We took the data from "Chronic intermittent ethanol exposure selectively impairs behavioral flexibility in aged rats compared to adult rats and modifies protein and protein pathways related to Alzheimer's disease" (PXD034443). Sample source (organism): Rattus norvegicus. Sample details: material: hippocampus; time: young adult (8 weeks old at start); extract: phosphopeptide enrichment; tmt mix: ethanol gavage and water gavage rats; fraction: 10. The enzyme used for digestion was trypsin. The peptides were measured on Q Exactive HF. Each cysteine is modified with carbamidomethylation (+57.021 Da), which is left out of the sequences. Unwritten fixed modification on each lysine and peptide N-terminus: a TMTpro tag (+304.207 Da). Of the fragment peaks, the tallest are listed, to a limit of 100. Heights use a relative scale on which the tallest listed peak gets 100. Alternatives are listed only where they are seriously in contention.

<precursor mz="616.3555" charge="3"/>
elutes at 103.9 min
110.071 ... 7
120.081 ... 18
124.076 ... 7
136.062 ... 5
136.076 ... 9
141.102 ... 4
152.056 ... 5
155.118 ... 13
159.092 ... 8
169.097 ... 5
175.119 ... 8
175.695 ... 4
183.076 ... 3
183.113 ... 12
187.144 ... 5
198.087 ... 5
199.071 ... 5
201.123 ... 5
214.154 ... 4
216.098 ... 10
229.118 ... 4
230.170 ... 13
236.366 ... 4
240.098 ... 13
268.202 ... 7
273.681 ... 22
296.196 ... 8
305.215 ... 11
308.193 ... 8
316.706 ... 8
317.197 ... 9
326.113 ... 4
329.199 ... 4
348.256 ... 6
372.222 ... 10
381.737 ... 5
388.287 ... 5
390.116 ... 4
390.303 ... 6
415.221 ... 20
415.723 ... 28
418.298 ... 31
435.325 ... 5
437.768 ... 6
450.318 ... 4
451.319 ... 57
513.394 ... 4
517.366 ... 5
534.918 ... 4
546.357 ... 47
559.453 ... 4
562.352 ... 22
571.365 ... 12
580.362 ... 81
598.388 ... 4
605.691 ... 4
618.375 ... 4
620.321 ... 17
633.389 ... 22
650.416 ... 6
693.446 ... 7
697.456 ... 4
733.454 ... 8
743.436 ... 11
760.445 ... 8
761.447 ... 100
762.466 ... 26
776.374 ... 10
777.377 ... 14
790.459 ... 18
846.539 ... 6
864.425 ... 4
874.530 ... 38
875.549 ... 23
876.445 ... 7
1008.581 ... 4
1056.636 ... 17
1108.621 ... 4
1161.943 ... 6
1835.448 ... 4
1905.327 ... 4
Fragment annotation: y1 451.319, y2 580.362, y3 693.446, b1 418.298, b2 546.357, b3 633.389, b4 761.447, b5 874.530, y2-H2O 562.352, y4-H3PO4 762.466, y4-H3PO4(2+) 381.737, y5-H3PO4 875.549, b4-H2O 743.436, b7-H3PO4 1056.636, a1 390.303, a4 733.454, a5 846.539, int(QS-H2O) 198.087, int(QS) 216.098, intact tag 305.215
Peptide: LQSQLLS[Phospho]IEK - 75%; else LQSQLLS[Phospho]LEK - 20%